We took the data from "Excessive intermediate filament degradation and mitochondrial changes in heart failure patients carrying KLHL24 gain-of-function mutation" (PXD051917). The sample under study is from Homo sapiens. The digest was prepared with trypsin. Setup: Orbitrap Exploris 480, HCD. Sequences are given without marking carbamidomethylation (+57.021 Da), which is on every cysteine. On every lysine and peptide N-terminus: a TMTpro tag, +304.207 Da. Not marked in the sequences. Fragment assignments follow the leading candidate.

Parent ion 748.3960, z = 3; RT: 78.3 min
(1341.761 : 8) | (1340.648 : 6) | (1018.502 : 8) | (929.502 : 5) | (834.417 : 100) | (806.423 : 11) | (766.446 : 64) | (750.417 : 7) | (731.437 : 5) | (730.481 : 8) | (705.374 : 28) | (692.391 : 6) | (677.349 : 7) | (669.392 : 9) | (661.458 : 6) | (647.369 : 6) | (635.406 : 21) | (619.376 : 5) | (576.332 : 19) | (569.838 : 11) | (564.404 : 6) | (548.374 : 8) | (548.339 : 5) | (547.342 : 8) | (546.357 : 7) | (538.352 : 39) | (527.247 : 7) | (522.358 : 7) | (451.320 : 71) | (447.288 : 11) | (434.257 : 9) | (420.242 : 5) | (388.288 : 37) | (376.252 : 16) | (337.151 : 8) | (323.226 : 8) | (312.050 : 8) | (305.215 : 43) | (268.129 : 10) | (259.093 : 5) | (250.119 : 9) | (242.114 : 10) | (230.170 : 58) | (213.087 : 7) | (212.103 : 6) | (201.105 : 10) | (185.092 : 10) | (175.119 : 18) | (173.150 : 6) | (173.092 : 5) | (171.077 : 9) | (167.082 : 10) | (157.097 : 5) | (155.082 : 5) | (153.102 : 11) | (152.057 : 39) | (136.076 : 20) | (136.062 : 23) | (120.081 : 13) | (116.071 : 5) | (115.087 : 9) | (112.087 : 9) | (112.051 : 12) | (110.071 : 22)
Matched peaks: 451.32 [y1] | 538.35 [y2] | 669.39 [y3] | 766.45 [y4] | 376.25 [b1] | 447.29 [b2] | 576.33 [b3] | 705.37 [b4] | 834.42 [b5] | 1018.50 [b7] | 548.34 [a3] | 806.42 [a5] | 305.22 [intact tag]
Suggested sequence: AAEEEPSTSATVPMSK (99%)
PTMs: only the fixed ones
Formula: C83[13C]14H161N19[15N]4O34S
Error: +0.6 ppm
Explained intensity: 43%
Bond coverage: 10 of 15
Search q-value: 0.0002
Protein: RING-type E3 ubiquitin-protein ligase PPIL2 (PPIL2, Q13356)
Location: 492-507
Precursor neutral mass: 2242.166 Da
Residues whose order the peaks leave open: P6-S7, T8-V12